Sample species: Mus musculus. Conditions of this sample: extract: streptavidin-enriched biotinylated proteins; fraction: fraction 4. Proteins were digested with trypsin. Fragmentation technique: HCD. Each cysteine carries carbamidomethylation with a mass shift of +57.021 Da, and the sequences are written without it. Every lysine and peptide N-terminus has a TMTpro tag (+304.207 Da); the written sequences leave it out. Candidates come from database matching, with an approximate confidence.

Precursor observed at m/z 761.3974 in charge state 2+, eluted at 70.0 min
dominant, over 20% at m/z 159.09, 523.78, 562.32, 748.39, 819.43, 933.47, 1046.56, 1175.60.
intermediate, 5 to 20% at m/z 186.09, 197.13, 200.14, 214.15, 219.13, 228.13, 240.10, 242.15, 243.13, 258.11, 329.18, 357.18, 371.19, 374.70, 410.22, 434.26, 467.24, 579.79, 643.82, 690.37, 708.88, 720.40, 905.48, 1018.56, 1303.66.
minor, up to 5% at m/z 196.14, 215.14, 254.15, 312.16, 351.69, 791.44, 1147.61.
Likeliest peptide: EQWANLEQLS (prob. 99%)
Chemical formula: C61[13C]7H105N15[15N]2O22 | Theoretical neutral mass: 1520.7796 Da | Error: +0.4 ppm | Explained intensity: 78% | Bonds covered: 8 of 9 | Protein: Spectrin beta chain, non-erythrocytic 1 (Sptbn1, Q62261) | Location: 724-733 | Organism: Mus musculus | Precursor neutral mass: 1520.780 Da | Order taken from the database: L9-S10
Labelled peaks:
- y2, 219.13
- b1, 434.26
- b2, 562.32
- b3, 748.39
- b4, 819.43
- b5, 933.47
- b6, 1046.56
- b7, 1175.60
- b8, 1303.66
- y3-H2O, 329.18
- a3, 720.40
- a4, 791.44
- a5, 905.48
- a6, 1018.56
- a7, 1147.61
- int. AN, 186.09
- int. NL-CO, 200.14
- int. QL-CO, 214.15
- int. LE-CO, 215.14
- int. NL, 228.13
- int. EQ-H2O, 240.10
- int. QL, 242.15
- int. LE, 243.13
- int. EQ, 258.11
- int. NLE, 357.18
- int. LEQ, 371.19
- imm. W, 159.09